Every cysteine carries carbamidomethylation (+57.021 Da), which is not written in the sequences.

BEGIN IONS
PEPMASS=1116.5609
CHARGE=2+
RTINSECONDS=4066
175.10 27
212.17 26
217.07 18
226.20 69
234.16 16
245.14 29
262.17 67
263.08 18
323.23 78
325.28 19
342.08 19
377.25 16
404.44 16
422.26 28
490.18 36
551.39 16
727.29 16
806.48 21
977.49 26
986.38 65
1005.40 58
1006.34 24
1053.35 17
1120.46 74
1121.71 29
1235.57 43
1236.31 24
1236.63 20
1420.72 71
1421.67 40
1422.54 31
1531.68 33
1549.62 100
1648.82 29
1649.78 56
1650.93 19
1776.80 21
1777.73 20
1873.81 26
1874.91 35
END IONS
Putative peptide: FNPPKVEGKDDVTGEELTTR
Estimated probability: 99%
Modified residues: none
Calculated mass: 2231.1070 Da
Mass error: +0.1 ppm
Intensity explained: 58%
Bonds covered: 12 of 19
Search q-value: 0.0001
Species: Escherichia coli
Precursor neutral mass: 2231.107 Da
Order taken from the database: F1-N2, G8-K9, V12-E16
What each peak is: 175.10 (y1) | 234.16 (a2) | 245.14 (b2-NH3) | 262.17 (b2) | 342.08 (b3-NH3) | 377.25 (y3) | 490.18 (y4) | 986.38 (y18++) | 1005.40 (y9) | 1006.34 (y9 13C) | 1120.46 (y10) | 1235.57 (y11) | 1420.72 (y13) | 1421.67 (y13 13C) | 1549.62 (y14) | 1648.82 (y15) | 1776.80 (y16) | 1777.73 (y16 13C) | 1873.81 (y17) | 1874.91 (y17 13C)

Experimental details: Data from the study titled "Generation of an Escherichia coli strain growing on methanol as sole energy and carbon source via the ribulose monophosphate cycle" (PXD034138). Organism of origin: Escherichia coli. Sample conditions: material: cells. Peptides were produced with trypsin as the protease. Data were collected on Orbitrap Fusion Lumos. Fragment tolerance: 0.5 m/z.